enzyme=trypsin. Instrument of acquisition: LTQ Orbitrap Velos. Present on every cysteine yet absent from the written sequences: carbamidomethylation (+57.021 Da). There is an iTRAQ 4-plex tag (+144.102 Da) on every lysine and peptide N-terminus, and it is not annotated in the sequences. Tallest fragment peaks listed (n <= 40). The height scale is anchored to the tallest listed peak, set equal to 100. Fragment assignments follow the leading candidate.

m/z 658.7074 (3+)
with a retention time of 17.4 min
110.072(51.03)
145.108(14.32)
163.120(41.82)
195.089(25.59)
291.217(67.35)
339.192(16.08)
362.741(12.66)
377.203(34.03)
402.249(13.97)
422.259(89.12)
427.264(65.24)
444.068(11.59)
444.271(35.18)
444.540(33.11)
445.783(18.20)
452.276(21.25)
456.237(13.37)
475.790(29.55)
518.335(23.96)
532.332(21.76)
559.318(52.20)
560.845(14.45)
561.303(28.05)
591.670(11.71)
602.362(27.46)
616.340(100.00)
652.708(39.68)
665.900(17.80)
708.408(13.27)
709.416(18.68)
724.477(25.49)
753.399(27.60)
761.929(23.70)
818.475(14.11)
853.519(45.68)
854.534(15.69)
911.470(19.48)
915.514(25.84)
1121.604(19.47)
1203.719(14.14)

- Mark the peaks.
  110.072 H immonium, 195.089 int. HG, 291.217 y1+, 339.192 b2+, 362.741 b4++, 377.203 y5++, 402.249 int. KE, 422.259 y2+, 427.264 b5++, 452.276 b3+, 456.237 y7++, 475.790 b6++, 532.332 b7++, 559.318 y3+, 560.845 b8++, 561.303 y9++, 591.670 y13+++, 602.362 b9-H2O++, 616.340 y4+, 652.708 p-H2O+++, 708.408 b11++, 724.477 b4+, 753.399 y5+, 761.929 y11++, 818.475 y12++, 853.519 b5+, 911.470 y7+, 1121.604 y9+, 1203.719 b9-H2O+

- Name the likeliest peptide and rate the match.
  #1 GHIKEPLGTHGHMK (prob. 99%)